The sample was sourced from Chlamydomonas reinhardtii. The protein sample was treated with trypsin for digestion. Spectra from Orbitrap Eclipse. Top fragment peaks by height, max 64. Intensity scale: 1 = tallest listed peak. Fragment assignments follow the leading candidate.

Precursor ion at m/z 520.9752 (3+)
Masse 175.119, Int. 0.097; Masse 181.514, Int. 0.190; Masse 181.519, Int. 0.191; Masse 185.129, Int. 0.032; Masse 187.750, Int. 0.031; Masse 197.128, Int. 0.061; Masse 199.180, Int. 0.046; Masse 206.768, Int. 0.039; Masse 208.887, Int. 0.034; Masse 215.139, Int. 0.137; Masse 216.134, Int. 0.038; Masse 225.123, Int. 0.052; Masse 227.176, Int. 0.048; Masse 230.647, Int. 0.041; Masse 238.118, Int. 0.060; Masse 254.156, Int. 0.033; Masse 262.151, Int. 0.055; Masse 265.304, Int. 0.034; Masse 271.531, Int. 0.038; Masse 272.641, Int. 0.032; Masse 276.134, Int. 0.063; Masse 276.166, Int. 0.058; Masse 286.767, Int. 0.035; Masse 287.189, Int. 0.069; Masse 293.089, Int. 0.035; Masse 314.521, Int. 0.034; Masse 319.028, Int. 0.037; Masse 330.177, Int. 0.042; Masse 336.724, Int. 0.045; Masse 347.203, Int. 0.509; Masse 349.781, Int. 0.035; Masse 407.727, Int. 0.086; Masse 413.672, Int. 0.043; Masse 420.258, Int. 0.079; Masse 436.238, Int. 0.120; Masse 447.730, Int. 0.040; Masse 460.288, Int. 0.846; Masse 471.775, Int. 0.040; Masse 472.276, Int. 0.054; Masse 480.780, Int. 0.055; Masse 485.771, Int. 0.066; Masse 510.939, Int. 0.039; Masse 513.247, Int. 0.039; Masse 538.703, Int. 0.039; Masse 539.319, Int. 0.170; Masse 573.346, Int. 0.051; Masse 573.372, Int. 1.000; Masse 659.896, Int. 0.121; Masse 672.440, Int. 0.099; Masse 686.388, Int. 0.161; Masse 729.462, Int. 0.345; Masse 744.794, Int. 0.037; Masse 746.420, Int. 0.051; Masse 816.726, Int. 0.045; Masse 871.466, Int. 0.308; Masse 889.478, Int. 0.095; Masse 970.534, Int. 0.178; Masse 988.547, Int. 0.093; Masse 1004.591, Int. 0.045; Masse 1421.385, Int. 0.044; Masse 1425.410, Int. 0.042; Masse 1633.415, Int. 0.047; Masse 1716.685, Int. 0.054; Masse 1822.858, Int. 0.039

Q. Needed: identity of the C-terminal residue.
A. R = arginine.

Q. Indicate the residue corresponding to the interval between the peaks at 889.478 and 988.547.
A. Gap: 99.069 | Match: valine (V) | Residue mass: 99.068

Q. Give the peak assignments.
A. 175.119 = y1, 276.166 = y2, 347.203 = y3, 460.288 = y4, 230.647 = y4++, 573.372 = y5, 287.189 = y5++, 672.440 = y6, 336.724 = y6++, 729.462 = y7, 1004.591 = y9, 659.896 = y12++, 889.478 = b8, 988.547 = b9, 330.177 = y3-NH3, 420.258 = y8-H2O++, 225.123 = b2-H2O, 539.319 = b5-H2O, 686.388 = b6-H2O, 407.727 = b7-H2O++, 871.466 = b8-H2O, 436.238 = b8-H2O++, 970.534 = b9-H2O, 485.771 = b9-H2O++, 215.139 = a2, 185.129 = int. LA, 199.180 = int. IL-CO, 216.134 = int. SK, 227.176 = int. IL, 276.134 = int. FQ

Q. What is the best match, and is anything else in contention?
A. ELSKVFQGVILATR, probability 99%

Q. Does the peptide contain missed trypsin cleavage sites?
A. 1: after K4.